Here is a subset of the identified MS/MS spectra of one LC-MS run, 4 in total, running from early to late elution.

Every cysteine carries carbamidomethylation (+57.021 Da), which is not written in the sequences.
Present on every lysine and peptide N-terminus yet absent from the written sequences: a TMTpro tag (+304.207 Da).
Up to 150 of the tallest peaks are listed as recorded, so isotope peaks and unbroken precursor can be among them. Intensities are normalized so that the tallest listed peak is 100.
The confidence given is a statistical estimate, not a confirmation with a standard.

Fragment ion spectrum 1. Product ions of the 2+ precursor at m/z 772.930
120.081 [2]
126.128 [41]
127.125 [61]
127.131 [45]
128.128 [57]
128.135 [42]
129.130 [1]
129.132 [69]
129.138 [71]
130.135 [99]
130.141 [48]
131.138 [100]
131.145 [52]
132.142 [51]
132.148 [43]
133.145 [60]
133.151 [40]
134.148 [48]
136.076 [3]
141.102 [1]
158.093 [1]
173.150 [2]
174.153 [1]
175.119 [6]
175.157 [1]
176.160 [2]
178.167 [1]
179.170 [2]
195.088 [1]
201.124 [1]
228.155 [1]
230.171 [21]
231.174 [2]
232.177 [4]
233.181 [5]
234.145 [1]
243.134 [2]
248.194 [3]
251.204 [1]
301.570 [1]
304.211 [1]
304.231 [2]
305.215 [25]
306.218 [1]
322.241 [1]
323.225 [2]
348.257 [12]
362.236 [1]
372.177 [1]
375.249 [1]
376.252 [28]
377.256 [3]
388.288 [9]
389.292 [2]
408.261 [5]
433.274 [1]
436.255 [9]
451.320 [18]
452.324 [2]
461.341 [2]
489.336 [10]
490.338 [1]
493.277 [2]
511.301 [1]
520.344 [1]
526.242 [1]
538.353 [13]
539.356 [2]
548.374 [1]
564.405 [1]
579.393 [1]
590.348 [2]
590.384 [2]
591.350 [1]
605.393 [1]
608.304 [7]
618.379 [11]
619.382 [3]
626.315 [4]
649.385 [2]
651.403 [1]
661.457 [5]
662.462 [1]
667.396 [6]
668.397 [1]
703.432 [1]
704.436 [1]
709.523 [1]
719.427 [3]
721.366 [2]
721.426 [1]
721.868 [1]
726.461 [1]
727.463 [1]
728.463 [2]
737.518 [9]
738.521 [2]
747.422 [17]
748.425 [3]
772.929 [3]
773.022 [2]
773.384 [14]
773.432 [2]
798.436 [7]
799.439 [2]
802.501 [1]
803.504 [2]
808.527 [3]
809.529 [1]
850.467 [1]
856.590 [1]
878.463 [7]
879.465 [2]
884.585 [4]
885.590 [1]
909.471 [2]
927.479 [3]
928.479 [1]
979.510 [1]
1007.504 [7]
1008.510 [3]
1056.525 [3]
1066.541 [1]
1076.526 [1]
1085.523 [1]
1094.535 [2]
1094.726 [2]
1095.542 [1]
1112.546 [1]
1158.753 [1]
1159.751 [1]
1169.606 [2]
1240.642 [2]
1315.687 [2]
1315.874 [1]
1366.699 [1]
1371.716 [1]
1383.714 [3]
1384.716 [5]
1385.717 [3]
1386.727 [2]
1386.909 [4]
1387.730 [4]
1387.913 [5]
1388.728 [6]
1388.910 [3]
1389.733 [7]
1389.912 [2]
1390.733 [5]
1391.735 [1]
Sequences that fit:
1. ALEEMESK, 0.99
Monoisotopic mass: 1543.8413 Da | Intensity explained: 83%
Marked peaks:
| m/z | ion |
|---|---|
| 451.320 | y1 |
| 538.353 | y2 |
| 667.396 | y3 |
| 798.436 | y4 |
| 927.479 | y5 |
| 1056.525 | y6 |
| 1169.606 | y7 |
| 376.252 | b1 |
| 489.336 | b2 |
| 618.379 | b3 |
| 747.422 | b4 |
| 878.463 | b5 |
| 1007.504 | b6 |
| 1094.535 | b7 |
| 520.344 | y2-H2O |
| 649.385 | y3-H2O |
| 909.471 | y5-H2O |
| 1076.526 | b7-H2O |
| 348.257 | a1 |
| 461.341 | a2 |
| 590.384 | a3 |
| 719.427 | a4 |
| 850.467 | a5 |
| 979.510 | a6 |
| 1066.541 | a7 |
| 772.929 | parent++ |
| 243.134 | int(LE) |
| 372.177 | int(LEE) |
| 305.215 | whole tag |
| 126.128 | reporter |
| 127.125 | reporter |
| 127.131 | reporter |
| 128.128 | reporter |
| 128.135 | reporter |
| 129.130 | reporter |
| 129.132 | reporter |
| 129.138 | reporter |
| 130.135 | reporter |
| 130.141 | reporter |
| 131.138 | reporter |
| 131.145 | reporter |
| 132.142 | reporter |
| 132.148 | reporter |
| 133.145 | reporter |
| 133.151 | reporter |
| 134.148 | reporter |
| 306.218 | whole tag iso1 |
| 377.256 | b1 iso1 |
| 452.324 | y1 iso1 |
| 490.338 | b2 iso1 |
| 539.356 | y2 iso1 |
| 619.382 | b3 iso1 |
| 668.397 | y3 iso1 |
| 748.425 | b4 iso1 |
| 773.432 | parent++ iso1 |
| 799.439 | y4 iso1 |
| 879.465 | b5 iso1 |
| 928.479 | y5 iso1 |
| 1008.510 | b6 iso1 |
| 1095.542 | b7 iso1 |

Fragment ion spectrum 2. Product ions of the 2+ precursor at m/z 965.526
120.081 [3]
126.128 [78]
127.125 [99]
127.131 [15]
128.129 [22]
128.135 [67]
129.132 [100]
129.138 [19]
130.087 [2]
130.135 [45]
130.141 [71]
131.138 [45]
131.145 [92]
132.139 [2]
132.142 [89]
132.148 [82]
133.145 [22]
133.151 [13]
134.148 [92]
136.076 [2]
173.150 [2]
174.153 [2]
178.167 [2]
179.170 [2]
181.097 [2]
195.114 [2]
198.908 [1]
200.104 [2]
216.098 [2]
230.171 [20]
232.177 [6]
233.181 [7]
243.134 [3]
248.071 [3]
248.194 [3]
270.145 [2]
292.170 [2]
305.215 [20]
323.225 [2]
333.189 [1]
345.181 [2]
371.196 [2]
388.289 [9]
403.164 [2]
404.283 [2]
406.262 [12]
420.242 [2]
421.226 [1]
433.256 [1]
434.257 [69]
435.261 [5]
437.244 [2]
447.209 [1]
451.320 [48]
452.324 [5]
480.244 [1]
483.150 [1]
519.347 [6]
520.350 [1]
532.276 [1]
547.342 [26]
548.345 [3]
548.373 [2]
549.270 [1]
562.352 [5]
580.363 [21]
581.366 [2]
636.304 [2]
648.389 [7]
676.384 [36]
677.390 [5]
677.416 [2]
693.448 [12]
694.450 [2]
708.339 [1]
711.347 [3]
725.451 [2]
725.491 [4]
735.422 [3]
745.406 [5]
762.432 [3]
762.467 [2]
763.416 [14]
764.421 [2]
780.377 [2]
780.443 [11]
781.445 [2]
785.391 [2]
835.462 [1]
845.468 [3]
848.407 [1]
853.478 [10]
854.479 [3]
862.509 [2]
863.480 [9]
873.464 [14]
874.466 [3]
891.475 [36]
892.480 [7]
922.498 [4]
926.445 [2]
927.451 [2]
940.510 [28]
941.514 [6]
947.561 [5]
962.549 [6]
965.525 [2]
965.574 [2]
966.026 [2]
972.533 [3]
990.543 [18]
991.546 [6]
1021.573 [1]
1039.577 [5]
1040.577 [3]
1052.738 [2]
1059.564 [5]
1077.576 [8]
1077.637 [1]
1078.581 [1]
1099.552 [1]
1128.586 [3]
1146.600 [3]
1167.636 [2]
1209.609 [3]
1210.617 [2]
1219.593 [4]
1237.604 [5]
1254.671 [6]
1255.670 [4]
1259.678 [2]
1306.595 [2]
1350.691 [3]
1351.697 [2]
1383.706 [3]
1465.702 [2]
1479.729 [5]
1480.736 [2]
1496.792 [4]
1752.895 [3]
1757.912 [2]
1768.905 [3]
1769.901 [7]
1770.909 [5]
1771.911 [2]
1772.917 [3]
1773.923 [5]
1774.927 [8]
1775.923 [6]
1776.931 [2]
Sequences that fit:
1. ELESQVSCLEK, 0.99
Monoisotopic mass: 1929.0374 Da | Intensity explained: 88%
Marked peaks:
| m/z | ion |
|---|---|
| 451.320 | y1 |
| 580.363 | y2 |
| 693.448 | y3 |
| 853.478 | y4 |
| 940.510 | y5 |
| 1039.577 | y6 |
| 1167.636 | y7 |
| 1254.671 | y8 |
| 1383.706 | y9 |
| 1496.792 | y10 |
| 434.257 | b1 |
| 547.342 | b2 |
| 676.384 | b3 |
| 763.416 | b4 |
| 891.475 | b5 |
| 990.543 | b6 |
| 1077.576 | b7 |
| 1237.604 | b8 |
| 1350.691 | b9 |
| 1479.729 | b10 |
| 562.352 | y2-H2O |
| 835.462 | y4-H2O |
| 922.498 | y5-H2O |
| 1021.573 | y6-H2O |
| 745.406 | b4-H2O |
| 873.464 | b5-H2O |
| 972.533 | b6-H2O |
| 1059.564 | b7-H2O |
| 1219.593 | b8-H2O |
| 406.262 | a1 |
| 519.347 | a2 |
| 648.389 | a3 |
| 735.422 | a4 |
| 863.480 | a5 |
| 962.549 | a6 |
| 1209.609 | a8 |
| 965.525 | parent++ |
| 216.098 | int(SQ) |
| 243.134 | int(LE) |
| 248.071 | int(SC) |
| 403.164 | int(CLE) |
| 305.215 | whole tag |
| 126.128 | reporter |
| 127.125 | reporter |
| 127.131 | reporter |
| 128.129 | reporter |
| 128.135 | reporter |
| 129.132 | reporter |
| 129.138 | reporter |
| 130.135 | reporter |
| 130.141 | reporter |
| 131.138 | reporter |
| 131.145 | reporter |
| 132.139 | reporter |
| 132.142 | reporter |
| 132.148 | reporter |
| 133.145 | reporter |
| 133.151 | reporter |
| 134.148 | reporter |
| 435.261 | b1 iso1 |
| 452.324 | y1 iso1 |
| 520.350 | a2 iso1 |
| 548.345 | b2 iso1 |
| 581.366 | y2 iso1 |
| 677.390 | b3 iso1 |
| 694.450 | y3 iso1 |
| 764.421 | b4 iso1 |
| 854.479 | y4 iso1 |
| 874.466 | b5-H2O iso1 |
| 892.480 | b5 iso1 |
| 941.514 | y5 iso1 |
| 966.026 | parent++ iso1 |
| 991.546 | b6 iso1 |
| 1040.577 | y6 iso1 |
| 1078.581 | b7 iso1 |
| 1210.617 | a8 iso1 |
| 1255.670 | y8 iso1 |
| 1351.697 | b9 iso1 |
| 1480.736 | b10 iso1 |

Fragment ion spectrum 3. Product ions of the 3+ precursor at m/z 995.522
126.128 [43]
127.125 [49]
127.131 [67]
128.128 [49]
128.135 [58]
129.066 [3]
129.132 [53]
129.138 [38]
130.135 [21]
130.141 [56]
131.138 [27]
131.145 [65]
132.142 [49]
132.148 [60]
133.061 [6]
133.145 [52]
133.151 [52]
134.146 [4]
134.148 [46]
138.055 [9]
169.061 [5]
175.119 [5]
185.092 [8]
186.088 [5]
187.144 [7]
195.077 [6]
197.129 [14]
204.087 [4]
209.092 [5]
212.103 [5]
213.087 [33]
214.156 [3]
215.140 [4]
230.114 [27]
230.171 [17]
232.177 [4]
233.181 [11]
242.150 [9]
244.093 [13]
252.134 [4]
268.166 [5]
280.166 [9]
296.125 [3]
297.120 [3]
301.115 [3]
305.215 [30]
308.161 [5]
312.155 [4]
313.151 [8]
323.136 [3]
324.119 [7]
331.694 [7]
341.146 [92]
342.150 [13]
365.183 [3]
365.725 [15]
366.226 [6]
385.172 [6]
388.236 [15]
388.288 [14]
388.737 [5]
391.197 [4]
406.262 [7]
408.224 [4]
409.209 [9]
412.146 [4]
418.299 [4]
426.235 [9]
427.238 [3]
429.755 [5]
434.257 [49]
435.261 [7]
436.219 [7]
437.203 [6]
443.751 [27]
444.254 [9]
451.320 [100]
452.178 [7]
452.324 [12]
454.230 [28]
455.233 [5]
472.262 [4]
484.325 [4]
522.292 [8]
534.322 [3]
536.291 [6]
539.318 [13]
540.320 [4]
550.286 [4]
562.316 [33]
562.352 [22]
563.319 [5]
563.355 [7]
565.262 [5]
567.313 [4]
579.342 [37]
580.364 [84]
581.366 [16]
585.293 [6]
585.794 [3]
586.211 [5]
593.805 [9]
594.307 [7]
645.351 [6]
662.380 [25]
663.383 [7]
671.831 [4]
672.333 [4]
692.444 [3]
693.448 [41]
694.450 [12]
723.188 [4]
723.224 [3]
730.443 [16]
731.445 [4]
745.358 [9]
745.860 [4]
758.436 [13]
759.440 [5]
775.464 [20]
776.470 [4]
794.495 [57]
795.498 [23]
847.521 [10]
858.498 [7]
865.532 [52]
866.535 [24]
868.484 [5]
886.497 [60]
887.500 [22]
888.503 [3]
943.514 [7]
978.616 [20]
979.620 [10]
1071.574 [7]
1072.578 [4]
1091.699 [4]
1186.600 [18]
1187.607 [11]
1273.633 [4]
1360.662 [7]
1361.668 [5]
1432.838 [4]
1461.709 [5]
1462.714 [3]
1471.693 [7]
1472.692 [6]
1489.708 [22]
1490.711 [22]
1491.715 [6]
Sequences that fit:
1. EQM[Oxidation]IQGQDSSEPDQLLATLEK, 0.90
Monoisotopic mass: 2983.5305 Da | Intensity explained: 72%
Marked peaks:
| m/z | ion |
|---|---|
| 451.320 | y1 |
| 580.364 | y2 |
| 693.448 | y3 |
| 794.495 | y4 |
| 865.532 | y5 |
| 978.616 | y6 |
| 1091.699 | y7 |
| 434.257 | b1 |
| 562.316 | b2 |
| 562.352 | y2-H2O |
| 847.521 | y5-H2O |
| 645.351 | b3-CH4SO |
| 758.436 | b4-CH4SO |
| 886.497 | b5-CH4SO |
| 943.514 | b6-CH4SO |
| 1071.574 | b7-CH4SO |
| 1186.600 | b8-CH4SO |
| 1273.633 | b9-CH4SO |
| 1360.662 | b10-CH4SO |
| 1489.708 | b11-CH4SO |
| 406.262 | a1 |
| 534.322 | a2 |
| 301.115 | int(GQD) |
| 341.146 | int(PDQ) |
| 454.230 | int(PDQL) |
| 567.313 | int(PDQLL) |
| 305.215 | whole tag |
| 126.128 | reporter |
| 127.125 | reporter |
| 127.131 | reporter |
| 128.128 | reporter |
| 128.135 | reporter |
| 129.132 | reporter |
| 129.138 | reporter |
| 130.135 | reporter |
| 130.141 | reporter |
| 131.138 | reporter |
| 131.145 | reporter |
| 132.142 | reporter |
| 132.148 | reporter |
| 133.145 | reporter |
| 133.151 | reporter |
| 134.146 | reporter |
| 134.148 | reporter |
| 342.150 | int(PDQ) iso1 |
| 435.261 | b1 iso1 |
| 452.324 | y1 iso1 |
| 455.233 | int(PDQL) iso1 |
| 563.319 | b2 iso1 |
| 563.355 | y2-H2O iso1 |
| 581.366 | y2 iso1 |
| 694.450 | y3 iso1 |
| 759.440 | b4-CH4SO iso1 |
| 795.498 | y4 iso1 |
| 866.535 | y5 iso1 |
| 887.500 | b5-CH4SO iso1 |
| 888.503 | b5-CH4SO iso2 |
| 979.620 | y6 iso1 |
| 1072.578 | b7-CH4SO iso1 |
| 1187.607 | b8-CH4SO iso1 |
| 1361.668 | b10-CH4SO iso1 |
| 1490.711 | b11-CH4SO iso1 |
| 1491.715 | b11-CH4SO iso2 |

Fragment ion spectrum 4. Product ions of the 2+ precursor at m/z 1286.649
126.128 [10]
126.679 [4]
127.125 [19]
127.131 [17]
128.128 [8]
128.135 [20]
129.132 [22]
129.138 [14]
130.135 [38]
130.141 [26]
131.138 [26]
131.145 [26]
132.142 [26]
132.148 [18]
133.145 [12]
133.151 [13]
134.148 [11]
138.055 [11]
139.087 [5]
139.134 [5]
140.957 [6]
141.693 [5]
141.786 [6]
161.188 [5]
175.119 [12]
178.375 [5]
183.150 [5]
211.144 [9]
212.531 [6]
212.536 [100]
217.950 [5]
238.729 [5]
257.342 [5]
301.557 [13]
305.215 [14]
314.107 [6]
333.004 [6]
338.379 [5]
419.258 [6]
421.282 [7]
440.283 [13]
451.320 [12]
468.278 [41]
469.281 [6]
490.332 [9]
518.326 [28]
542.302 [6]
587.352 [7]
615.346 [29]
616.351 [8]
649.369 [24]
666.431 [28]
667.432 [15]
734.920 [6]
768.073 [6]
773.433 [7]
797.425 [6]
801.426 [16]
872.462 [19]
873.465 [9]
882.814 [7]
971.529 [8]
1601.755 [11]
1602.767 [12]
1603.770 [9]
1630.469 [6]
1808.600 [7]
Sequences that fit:
1. YFWAVPEGEFSCEPPLIAR, 0.90
Monoisotopic mass: 2571.2793 Da | Intensity explained: 63%
Marked peaks:
| m/z | ion |
|---|---|
| 175.119 | y1 |
| 666.431 | y6 |
| 1601.755 | y14 |
| 468.278 | b1 |
| 615.346 | b2 |
| 801.426 | b3 |
| 872.462 | b4 |
| 971.529 | b5 |
| 440.283 | a1 |
| 587.352 | a2 |
| 773.433 | a3 |
| 421.282 | int(PPLI) |
| 305.215 | whole tag |
| 126.128 | reporter |
| 127.125 | reporter |
| 127.131 | reporter |
| 128.128 | reporter |
| 128.135 | reporter |
| 129.132 | reporter |
| 129.138 | reporter |
| 130.135 | reporter |
| 130.141 | reporter |
| 131.138 | reporter |
| 131.145 | reporter |
| 132.142 | reporter |
| 132.148 | reporter |
| 133.145 | reporter |
| 133.151 | reporter |
| 134.148 | reporter |
| 469.281 | b1 iso1 |
| 616.351 | b2 iso1 |
| 667.432 | y6 iso1 |
| 873.465 | b4 iso1 |
| 1602.767 | y14 iso1 |
| 1603.770 | y14 iso2 |

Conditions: Sample organism: Rattus norvegicus. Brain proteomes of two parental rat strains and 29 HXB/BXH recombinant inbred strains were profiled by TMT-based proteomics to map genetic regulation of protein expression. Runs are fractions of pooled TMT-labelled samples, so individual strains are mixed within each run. The sample: material: whole brain. The enzyme used for digestion was trypsin. The instrument was Orbitrap Fusion, and the fragmentation method was HCD.